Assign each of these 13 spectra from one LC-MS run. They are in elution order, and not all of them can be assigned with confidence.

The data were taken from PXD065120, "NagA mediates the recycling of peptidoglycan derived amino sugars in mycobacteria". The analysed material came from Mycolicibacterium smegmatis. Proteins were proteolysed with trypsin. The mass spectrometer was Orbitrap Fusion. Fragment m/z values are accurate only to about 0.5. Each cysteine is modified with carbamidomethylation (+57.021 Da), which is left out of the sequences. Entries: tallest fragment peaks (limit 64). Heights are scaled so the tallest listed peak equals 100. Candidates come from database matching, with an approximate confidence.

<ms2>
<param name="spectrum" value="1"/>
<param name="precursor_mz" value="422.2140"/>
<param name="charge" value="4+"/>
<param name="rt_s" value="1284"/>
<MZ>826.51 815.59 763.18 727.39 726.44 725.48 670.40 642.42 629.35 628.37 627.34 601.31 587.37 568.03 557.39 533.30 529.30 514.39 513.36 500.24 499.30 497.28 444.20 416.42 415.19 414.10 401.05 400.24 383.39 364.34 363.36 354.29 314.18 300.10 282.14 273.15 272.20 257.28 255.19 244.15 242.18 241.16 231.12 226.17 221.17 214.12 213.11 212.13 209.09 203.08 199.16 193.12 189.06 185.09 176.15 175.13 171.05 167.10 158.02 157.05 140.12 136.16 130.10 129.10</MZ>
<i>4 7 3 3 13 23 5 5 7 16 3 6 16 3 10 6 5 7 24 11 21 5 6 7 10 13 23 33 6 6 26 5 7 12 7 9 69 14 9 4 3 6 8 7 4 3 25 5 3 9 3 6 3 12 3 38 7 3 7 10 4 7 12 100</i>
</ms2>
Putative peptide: PSDDKSTETPDIKPR 0.99
Explained intensity: 47%
Bond coverage: 9 of 14
Precursor neutral mass: 1684.827 Da
Ions assigned: 157.05: a2 or y1-H2O; 167.10: b2-H2O; 175.13: y1; 185.09: b2; 255.19: y2-NH3; 257.28: y4(2+); 272.20: y2; 282.14: b3-H2O; 300.10: b3; 363.36: y6(2+); 400.24: y3; 414.10: y7(2+); 513.36: y4; 514.39: y4 isotope; 587.37: b11(2+); 628.37: y5; 629.35: y5 isotope; 725.48: y6; 726.44: y6 isotope; 826.51: y7

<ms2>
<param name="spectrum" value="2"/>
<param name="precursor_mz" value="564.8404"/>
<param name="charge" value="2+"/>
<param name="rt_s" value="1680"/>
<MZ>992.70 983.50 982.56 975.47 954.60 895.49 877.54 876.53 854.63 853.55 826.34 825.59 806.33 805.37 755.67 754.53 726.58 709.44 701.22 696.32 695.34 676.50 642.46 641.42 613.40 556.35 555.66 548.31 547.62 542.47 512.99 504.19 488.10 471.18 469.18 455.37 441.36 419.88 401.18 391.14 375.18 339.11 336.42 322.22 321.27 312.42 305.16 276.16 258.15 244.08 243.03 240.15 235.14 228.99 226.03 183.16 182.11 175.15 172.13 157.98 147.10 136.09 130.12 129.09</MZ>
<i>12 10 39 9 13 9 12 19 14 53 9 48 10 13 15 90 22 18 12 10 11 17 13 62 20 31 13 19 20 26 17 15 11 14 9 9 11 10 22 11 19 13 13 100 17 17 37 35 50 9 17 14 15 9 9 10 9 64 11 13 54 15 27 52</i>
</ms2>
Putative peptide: RGVGATVLVEK 0.99
Explained intensity: 39%
Bond coverage: 5 of 10
Precursor neutral mass: 1127.666 Da
Ions assigned: 129.09: a1; 147.10: y1; 258.15: y2-H2O; 276.16: y2; 375.18: y3; 441.36: b5; 613.40: a7; 641.42: b7; 642.46: b7 isotope; 754.53: b8; 755.67: b8 isotope; 853.55: b9; 854.63: b9 isotope; 954.60: y10-H2O or a10; 982.56: b10; 983.50: b10 isotope

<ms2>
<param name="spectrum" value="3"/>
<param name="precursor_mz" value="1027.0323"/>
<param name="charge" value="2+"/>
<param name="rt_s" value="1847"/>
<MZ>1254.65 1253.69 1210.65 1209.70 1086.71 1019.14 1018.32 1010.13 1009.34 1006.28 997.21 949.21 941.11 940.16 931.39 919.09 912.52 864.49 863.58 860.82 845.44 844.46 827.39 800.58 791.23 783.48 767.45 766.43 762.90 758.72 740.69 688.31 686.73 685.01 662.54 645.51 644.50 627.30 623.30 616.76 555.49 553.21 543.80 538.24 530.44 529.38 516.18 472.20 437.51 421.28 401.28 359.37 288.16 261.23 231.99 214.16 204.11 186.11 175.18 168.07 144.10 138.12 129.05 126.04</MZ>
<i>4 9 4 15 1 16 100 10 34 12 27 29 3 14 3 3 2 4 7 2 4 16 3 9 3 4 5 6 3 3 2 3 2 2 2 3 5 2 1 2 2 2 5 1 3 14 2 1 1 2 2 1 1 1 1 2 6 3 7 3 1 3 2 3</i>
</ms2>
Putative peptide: EAAAELHRYPDRDAVALR 0.90
Explained intensity: 38%
Bond coverage: 5 of 17
Precursor neutral mass: 2052.050 Da
Ions assigned: 175.18: y1; 359.37: y3; 529.38: y5; 530.44: y5 isotope; 644.50: y6; 783.48: y7-NH3; 800.58: y7; 940.16: b17(2+); 1018.32: parent-H2O(2+); 1253.69: b11; 1254.65: b11 isotope

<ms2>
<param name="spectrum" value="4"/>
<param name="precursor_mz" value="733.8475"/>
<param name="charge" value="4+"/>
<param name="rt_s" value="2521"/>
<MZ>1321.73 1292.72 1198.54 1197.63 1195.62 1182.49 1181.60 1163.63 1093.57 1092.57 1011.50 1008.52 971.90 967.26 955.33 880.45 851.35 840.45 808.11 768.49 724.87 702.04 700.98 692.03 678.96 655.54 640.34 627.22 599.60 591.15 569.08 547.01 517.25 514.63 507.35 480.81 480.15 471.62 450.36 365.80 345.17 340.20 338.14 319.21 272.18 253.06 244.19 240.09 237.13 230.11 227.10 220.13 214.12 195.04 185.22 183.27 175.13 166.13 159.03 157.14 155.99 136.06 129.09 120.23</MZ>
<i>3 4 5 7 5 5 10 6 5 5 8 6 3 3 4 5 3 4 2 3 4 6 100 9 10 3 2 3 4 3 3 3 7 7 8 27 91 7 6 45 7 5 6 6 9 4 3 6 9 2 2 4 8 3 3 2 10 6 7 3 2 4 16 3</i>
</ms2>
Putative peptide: VHQFDKVEGFIYCKPEDAEAEHQR 0.90
Explained intensity: 10%
Bond coverage: 8 of 23
Precursor neutral mass: 2931.361 Da
Ions assigned: 120.23: imm. F; 136.06: imm. Y; 157.14: y1-H2O; 175.13: y1; 183.27: b3(2+); 237.13: b2; 627.22: b5; 640.34: y5; 840.45: y7; 955.33: y8; 1181.60: y10

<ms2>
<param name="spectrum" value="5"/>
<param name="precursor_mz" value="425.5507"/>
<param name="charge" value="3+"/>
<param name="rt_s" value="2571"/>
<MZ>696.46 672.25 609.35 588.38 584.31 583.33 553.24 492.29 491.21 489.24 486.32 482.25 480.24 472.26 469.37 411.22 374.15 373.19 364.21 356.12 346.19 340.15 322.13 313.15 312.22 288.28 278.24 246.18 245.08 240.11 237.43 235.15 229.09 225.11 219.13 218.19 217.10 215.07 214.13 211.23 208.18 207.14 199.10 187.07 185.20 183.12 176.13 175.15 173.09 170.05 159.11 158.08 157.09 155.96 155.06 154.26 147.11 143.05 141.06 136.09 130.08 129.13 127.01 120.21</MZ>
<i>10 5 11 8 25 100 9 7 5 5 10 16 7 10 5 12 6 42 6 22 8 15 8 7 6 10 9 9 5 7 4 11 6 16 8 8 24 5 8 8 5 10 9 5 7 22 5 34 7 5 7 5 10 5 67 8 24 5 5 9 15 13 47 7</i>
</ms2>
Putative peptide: SHDAAALESFVK 0.99
Explained intensity: 21%
Bond coverage: 9 of 11
Precursor neutral mass: 1273.630 Da
Ions assigned: 120.21: imm. F; 129.13: y1-H2O; 130.08: y1-NH3; 147.11: y1; 207.14: b2-H2O; 225.11: b2; 246.18: y2; 312.22: a3; 322.13: b3-H2O; 340.15: b3; 411.22: b4; 480.24: y4; 482.25: b5; 553.24: b6; 609.35: y5

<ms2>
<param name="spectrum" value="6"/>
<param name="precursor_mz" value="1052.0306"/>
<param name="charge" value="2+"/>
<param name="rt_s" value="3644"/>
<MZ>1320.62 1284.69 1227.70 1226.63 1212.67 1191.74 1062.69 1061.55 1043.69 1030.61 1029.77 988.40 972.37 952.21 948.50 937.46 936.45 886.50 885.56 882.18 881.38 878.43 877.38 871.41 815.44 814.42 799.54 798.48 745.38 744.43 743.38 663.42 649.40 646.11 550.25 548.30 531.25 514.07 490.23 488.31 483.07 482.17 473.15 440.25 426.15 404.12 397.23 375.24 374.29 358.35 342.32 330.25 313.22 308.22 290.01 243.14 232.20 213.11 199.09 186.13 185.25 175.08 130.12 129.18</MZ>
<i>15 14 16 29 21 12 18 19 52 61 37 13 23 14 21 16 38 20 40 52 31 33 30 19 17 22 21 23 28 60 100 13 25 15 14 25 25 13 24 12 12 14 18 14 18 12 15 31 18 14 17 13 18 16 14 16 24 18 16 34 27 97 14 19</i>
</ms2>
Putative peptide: VLETGQREELAPMTPFER 0.90
Explained intensity: 27%
Bond coverage: 8 of 17
Precursor neutral mass: 2102.047 Da
Ions assigned: 175.08: y1; 185.25: a2; 213.11: b2; 342.32: b3; 482.17: b5-H2O; 531.25: y4-NH3 or y9(2+); 548.30: y4; 649.40: y5; 877.38: y7; 881.38: y15(2+); 885.56: a8; 948.50: y8; 1061.55: y9; 1226.63: b11; 1227.70: b11 isotope

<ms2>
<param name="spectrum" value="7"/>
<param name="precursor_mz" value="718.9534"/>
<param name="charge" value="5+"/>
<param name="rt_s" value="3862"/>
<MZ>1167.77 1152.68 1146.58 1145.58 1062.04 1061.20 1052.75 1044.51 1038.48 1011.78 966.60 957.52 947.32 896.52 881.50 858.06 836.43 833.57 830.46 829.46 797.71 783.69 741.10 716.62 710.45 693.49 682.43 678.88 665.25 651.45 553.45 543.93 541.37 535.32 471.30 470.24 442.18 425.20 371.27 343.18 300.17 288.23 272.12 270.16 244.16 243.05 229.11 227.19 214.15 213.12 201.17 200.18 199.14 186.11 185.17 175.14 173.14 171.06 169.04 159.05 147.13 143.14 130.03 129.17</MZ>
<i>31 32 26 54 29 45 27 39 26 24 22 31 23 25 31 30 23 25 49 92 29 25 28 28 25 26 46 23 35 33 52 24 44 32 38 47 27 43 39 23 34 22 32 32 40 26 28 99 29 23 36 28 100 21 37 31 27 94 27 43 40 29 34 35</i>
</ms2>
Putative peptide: ILVNELAMRPHNSGHWTM[+15.9949]DGAVTSQFEQHLR 0.55; alternatively ILVNELAM[+15.9949]RPHNSGHWTMDGAVTSQFEQHLR 0.35
Precursor neutral mass: 3589.731 Da
Ions assigned under the best match: 159.05: imm. W; 175.14: y1; 199.14: a2; 213.12: y3(2+); 227.19: b2; 270.16: y2-H2O; 288.23: y2; 425.20: y3; 535.32: y4-H2O; 553.45: y4; 682.43: b6 or y5; 829.46: y6; 830.46: y6 isotope; 957.52: y7; 1044.51: y8; 1052.75: b18(2+); 1145.58: y9; 1146.58: y9 isotope

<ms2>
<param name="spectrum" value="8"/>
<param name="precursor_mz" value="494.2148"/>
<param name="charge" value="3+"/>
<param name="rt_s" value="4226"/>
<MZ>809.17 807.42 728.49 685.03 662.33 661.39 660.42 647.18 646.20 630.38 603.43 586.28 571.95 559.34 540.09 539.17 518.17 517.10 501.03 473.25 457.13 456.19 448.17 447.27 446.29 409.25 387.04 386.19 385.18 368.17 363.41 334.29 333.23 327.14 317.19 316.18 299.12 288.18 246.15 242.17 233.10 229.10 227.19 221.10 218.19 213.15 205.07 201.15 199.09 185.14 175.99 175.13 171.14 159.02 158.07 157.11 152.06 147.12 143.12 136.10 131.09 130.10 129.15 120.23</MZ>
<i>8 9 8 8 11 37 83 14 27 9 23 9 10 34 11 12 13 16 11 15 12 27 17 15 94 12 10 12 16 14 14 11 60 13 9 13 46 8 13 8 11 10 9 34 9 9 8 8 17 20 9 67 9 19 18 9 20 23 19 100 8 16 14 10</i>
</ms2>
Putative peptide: GDGSEFNGGAGEGAQK 0.90
Explained intensity: 27%
Bond coverage: 3 of 15
Precursor neutral mass: 1479.623 Da
Ions assigned: 120.23: imm. F; 147.12: y1; 299.12: b4-H2O; 446.29: b5; 447.27: b5 isotope; 559.34: b13-H2O(2+); 660.42: y7; 661.39: y7 isotope

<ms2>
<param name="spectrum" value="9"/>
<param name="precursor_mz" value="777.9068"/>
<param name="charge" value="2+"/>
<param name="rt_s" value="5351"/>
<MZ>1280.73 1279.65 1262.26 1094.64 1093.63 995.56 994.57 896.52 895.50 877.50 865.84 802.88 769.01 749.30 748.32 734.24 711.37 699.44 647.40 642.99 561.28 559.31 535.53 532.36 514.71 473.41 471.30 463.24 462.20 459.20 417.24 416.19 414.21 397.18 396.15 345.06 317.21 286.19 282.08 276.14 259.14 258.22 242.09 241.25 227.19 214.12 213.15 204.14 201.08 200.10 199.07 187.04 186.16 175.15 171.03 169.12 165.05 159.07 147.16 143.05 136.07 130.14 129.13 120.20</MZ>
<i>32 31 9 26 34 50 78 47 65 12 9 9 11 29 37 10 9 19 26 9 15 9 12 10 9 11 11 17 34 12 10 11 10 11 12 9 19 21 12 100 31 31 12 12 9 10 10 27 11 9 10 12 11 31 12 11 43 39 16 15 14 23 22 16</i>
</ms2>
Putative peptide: FQWVVFTSTNAVR 0.99
Explained intensity: 49%
Bond coverage: 8 of 12
Precursor neutral mass: 1553.799 Da
Ions assigned: 159.07: imm. W; 175.15: y1; 258.22: b2-H2O; 259.14: b2-NH3; 276.14: b2; 459.20: y4; 462.20: b3; 561.28: b4; 647.40: y6; 748.32: y7; 769.01: parent-H2O(2+); 877.50: y8-H2O; 895.50: y8; 896.52: y8 isotope; 994.57: y9; 1093.63: y10; 1094.64: y10 isotope; 1279.65: y11

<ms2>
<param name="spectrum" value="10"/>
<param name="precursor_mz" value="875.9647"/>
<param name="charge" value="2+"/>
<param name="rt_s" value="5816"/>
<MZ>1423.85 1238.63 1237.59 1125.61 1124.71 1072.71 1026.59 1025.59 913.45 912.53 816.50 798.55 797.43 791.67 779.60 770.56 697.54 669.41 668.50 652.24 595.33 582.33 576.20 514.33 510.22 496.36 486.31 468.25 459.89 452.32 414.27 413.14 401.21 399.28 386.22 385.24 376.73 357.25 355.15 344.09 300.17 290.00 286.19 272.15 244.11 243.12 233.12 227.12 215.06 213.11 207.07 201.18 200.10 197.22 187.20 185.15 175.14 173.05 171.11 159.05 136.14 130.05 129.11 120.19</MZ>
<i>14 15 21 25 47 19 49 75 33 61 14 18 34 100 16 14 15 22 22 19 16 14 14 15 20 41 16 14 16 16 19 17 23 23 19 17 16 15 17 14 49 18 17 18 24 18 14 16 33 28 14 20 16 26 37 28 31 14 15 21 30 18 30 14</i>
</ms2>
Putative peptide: ITLGELVIDEGTYTAR 0.99
Explained intensity: 48%
Bond coverage: 11 of 15
Precursor neutral mass: 1749.915 Da
Ions assigned: 136.14: imm. Y; 175.14: y1; 187.20: a2; 197.22: b2-H2O; 215.06: b2; 300.17: a3; 357.25: a4; 385.24: b4; 486.31: a5; 496.36: b5-H2O; 510.22: y4; 514.33: b5; 668.50: y6; 797.43: y7; 798.55: y7 isotope; 912.53: y8; 913.45: y8 isotope; 1025.59: y9; 1026.59: y9 isotope; 1124.71: y10; 1125.61: y10 isotope; 1237.59: y11; 1238.63: y11 isotope; 1423.85: y13

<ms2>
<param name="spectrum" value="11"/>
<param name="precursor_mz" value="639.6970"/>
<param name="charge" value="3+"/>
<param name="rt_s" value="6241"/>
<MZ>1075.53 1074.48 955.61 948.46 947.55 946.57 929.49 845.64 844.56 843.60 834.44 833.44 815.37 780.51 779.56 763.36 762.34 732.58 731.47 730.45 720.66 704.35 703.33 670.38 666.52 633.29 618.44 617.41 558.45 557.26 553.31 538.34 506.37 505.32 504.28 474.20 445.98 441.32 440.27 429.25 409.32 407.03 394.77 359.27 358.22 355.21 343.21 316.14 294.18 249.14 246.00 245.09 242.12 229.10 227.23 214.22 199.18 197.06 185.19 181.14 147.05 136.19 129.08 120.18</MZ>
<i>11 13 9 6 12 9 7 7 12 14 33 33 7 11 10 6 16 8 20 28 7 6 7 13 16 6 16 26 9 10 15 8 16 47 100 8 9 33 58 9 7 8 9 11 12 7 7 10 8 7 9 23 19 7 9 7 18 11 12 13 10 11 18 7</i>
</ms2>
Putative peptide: FEKLDEALQIILPM[+15.9949]LK 0.99
Explained intensity: 35%
Bond coverage: 9 of 15
Precursor neutral mass: 1916.069 Da
Ions assigned: 129.08: y1-H2O; 147.05: y1; 242.12: y2-H2O; 249.14: a2; 474.20: b8(2+); 504.28: y4; 617.41: y5; 633.29: b5; 730.45: y6; 762.34: b6; 763.36: b6 isotope; 815.37: b7-H2O; 833.44: b7; 843.60: y7; 929.49: b8-NH3; 946.57: b8; 1074.48: b9

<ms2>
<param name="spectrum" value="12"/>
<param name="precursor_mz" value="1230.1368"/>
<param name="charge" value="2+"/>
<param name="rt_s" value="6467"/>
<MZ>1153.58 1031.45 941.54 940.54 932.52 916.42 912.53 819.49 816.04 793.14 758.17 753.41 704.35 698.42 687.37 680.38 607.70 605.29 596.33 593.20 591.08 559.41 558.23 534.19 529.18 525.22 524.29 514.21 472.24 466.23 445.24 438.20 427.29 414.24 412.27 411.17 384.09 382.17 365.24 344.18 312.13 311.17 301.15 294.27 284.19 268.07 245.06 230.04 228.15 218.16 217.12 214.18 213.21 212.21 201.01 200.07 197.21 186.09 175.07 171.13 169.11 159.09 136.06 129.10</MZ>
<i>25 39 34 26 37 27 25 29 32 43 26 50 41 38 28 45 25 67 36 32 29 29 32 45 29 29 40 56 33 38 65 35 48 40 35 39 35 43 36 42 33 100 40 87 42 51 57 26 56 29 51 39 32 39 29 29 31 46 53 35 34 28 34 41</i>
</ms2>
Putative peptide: NPVATGASLLEFEVVLDVAGSGDKA 0.90
Explained intensity: 24%
Bond coverage: 11 of 24
Precursor neutral mass: 2458.259 Da
Ions assigned: 200.07: y2-H2O; 212.21: b2; 218.16: y2; 311.17: b3; 382.17: b4; 466.23: b5-NH3; 534.19: y6; 605.29: y7; 687.37: y8-NH3; 698.42: b8; 704.35: y8; 819.49: y9; 932.52: y10; 1031.45: y11

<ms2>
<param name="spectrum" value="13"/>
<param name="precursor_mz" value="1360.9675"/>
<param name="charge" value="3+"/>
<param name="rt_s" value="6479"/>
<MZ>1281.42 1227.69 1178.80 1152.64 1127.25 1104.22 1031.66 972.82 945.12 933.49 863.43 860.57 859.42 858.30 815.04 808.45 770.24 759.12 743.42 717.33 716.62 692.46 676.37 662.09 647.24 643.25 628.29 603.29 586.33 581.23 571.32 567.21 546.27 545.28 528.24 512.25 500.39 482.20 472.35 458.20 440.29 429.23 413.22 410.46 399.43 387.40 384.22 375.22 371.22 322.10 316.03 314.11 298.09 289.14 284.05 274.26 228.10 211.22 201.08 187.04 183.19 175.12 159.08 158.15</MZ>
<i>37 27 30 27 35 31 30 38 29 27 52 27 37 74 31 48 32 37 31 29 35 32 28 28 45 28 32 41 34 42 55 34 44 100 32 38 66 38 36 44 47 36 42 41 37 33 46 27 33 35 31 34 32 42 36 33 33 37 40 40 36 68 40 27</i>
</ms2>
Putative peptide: EDAEMGDALFGTTDSWLLWNLTGGTSGGVHVTDVTNASR 0.60
Precursor neutral mass: 4079.881 Da
Ions assigned: 158.15: y1-NH3; 159.08: imm. W; 175.12: y1; 316.03: b3; 647.24: y6; 863.43: y8; 1127.25: b20(2+)